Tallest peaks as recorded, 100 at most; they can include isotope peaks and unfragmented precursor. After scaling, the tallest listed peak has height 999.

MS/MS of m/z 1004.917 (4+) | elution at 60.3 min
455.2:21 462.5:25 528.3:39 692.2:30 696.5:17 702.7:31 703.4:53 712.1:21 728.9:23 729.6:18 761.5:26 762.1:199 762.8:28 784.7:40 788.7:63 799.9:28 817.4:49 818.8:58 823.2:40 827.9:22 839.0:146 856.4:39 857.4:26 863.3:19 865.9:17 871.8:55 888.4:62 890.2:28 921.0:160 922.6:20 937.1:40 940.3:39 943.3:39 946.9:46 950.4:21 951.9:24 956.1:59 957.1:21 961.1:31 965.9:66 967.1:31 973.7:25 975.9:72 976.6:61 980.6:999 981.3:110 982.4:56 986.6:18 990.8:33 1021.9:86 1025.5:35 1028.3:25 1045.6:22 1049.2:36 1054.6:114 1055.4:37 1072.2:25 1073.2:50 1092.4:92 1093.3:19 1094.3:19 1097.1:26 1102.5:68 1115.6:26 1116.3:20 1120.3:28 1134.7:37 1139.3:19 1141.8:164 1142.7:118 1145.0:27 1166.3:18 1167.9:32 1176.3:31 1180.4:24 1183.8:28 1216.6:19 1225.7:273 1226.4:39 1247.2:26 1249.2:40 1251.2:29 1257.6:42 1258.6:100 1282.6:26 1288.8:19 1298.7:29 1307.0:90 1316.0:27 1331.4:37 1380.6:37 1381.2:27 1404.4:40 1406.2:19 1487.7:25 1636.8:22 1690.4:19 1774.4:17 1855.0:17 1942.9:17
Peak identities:
1141.8 y_20++
1225.7 y_21++ +S(ph)
1307.0 y_22++ +Y
1380.6 y_23++ +F
921.0 y_23+++
1092.4 y_28+++
528.3 b_5+
856.4 b_9+
1257.6 b_13+
1073.2 b_20++
839.0 y_22-H3PO4+++
1021.9 y_27-H3PO4+++
1636.8 b_16-H3PO4+
980.6 precursor-H3PO4++++
857.4 b_9+ M+1
What it could be:
* GPLLFSGALSEGQFYS(ph)PPESFAGSDNES(ph)DEEVT(ph)GKK (35%)
* GPLLFSGALSEGQFYS(ph)PPESFAGS(ph)DNES(ph)DEEVTGKK (35%)
* GPLLFSGALSEGQFYS(ph)PPESFAGS(ph)DNESDEEVT(ph)GKK (25%)
Localization is not certain.
Precursor neutral mass: 4015.639 Da

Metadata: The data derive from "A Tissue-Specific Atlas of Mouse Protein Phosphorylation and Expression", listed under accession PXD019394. Source organism: Mus musculus. Sample conditions: run type: fraction series; material: testis; extract: phosphopeptides, SCX-IMAC enrichment; fraction: 2. Proteolytic enzyme: trypsin. Acquired on LTQ Orbitrap with CID. MS2 resolution: low (0.5 m/z tolerance).